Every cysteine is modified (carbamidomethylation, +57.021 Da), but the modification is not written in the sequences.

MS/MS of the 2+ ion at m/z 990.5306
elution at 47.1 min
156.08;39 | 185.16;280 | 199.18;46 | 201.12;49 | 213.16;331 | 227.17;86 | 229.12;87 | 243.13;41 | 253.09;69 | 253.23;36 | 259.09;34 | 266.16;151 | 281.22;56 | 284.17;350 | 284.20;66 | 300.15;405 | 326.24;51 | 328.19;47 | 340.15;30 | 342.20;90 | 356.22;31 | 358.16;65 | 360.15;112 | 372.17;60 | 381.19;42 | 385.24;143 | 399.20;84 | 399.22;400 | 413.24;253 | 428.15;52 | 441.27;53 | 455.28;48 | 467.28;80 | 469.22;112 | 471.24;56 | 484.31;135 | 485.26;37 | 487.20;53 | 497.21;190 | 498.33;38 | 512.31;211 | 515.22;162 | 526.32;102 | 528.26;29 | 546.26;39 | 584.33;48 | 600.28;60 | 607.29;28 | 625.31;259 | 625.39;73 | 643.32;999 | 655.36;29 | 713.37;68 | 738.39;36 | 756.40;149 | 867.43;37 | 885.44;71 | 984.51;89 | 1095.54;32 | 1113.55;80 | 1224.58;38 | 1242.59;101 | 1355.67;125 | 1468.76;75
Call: VLADIILEEVEIPFDHK (secure, 99%)
Modifications: none
Molecular formula: C92H146N20O28
Bonds covered: 14 of 16
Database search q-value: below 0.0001
Neutral mass: 1979.047 Da
Residues whose order the peaks leave open: V1-L2, H16-K17
Peak annotations: y(2) 284.17; y(3) 399.20; y(4) 546.26; y(5) 643.32; y(6) 756.40; y(7) 885.44; y(8) 984.51; y(9) 1113.55; y(10) 1242.59; y(11) 1355.67; y(12) 1468.76; b(2) 213.16; b(3) 284.20; b(4) 399.22; b(5) 512.31; b(6) 625.39; y(2)-H2O 266.16; y(3)-H2O 381.19; y(4)-H2O 528.26; y(5)-H2O 625.31; y(6)-H2O 738.39; y(7)-H2O 867.43; y(9)-H2O 1095.54; y(10)-H2O 1224.58; a(2) 185.16; a(5) 484.31; int II-CO 199.18; int DI-CO 201.12; int II 227.17; int DI 229.12; int LE 243.13; int DH 253.09; int EE 259.09; int LAD 300.15; int EEV-H2O 340.15; int DII 342.20; int ILE 356.22; int EEV 358.16; int PFD 360.15; int LEE 372.17; int LADI 413.24; int DIIL 455.28; int LEEV 471.24; int ILEE 485.26; int EEVE 487.20; int PFDH 497.21

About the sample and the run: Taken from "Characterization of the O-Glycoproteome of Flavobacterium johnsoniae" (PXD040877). The specimen is from Flavobacterium johnsoniae UW101. Experimental condition: strain: UW101; material: soluble fraction; extract: SDS-PAGE gel bands, trypsin digest. The protease here was trypsin. The instrument was Orbitrap Fusion Lumos.